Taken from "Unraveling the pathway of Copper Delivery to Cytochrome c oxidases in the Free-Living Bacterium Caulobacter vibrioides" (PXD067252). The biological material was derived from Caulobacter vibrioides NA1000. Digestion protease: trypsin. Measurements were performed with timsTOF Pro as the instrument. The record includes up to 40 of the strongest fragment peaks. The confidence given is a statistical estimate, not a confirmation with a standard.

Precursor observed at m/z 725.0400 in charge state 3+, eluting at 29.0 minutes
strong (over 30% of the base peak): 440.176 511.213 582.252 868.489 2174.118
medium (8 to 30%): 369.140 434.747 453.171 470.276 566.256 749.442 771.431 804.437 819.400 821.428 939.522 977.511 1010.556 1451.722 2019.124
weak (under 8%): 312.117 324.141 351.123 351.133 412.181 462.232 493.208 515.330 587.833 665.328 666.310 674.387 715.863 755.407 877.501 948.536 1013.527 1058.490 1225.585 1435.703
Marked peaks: 515.330 y5, 749.442 y7 +PH, 877.501 y8 +Q, 948.536 y9 +A, 804.437 y16++, 453.171 b4, 566.256 b5 +I, 665.328 b6 +V, 1225.585 b12, 819.400 b8-H2O
Candidates: {"HDAEIVATYGPAAQPHAVAVR": "90%"}
PTMs: none
Monoisotopic mass: 2172.1076 Da
Intensity explained: 15%
Bonds covered: 7 of 20
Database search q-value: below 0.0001
Organism: Caulobacter vibrioides
Residues whose order the peaks leave open: H1-E4, A7-A12, P15-H16, A17-R21